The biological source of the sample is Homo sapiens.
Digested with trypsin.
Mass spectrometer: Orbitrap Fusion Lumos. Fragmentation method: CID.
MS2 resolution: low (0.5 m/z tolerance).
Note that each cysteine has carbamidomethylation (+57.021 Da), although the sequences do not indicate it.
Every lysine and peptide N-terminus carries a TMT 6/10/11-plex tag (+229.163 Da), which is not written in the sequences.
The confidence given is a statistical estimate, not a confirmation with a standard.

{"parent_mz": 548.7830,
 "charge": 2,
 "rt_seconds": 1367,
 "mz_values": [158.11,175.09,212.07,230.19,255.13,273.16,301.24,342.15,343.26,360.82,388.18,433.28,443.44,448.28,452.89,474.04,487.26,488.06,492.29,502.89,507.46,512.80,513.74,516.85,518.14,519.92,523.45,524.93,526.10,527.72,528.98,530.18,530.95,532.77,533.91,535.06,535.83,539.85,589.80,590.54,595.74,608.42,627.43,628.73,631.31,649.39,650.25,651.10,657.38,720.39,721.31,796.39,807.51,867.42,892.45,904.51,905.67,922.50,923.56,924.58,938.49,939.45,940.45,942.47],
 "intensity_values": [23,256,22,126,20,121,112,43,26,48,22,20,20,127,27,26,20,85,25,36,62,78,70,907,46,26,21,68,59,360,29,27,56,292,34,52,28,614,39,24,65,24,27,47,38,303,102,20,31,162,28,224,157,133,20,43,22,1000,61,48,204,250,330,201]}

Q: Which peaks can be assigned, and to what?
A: 175.09 y1, 796.39 y7, 301.24 b1, 720.39 b5, 807.51 b6, 922.50 b7, 158.11 y1-NH3, 904.51 b7-H2O, 273.16 y2-NH3 or a1, 448.28 y4 or b2, 649.39 y6 or b4, 539.85 precursor-H2O++, 721.31 b5 isotope, 905.67 b7-H2O isotope, 923.56 b7 isotope

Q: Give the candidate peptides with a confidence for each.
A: AFSNASDR
How sure: 99%
Other candidates: none close

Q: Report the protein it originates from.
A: Zinc finger protein GLI1 (GLI1, P08151), residues 341 to 348; number of other genes with the same peptide: 2.

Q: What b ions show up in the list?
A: b1, b5, b6 and b7.

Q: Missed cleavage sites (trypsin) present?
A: There are none.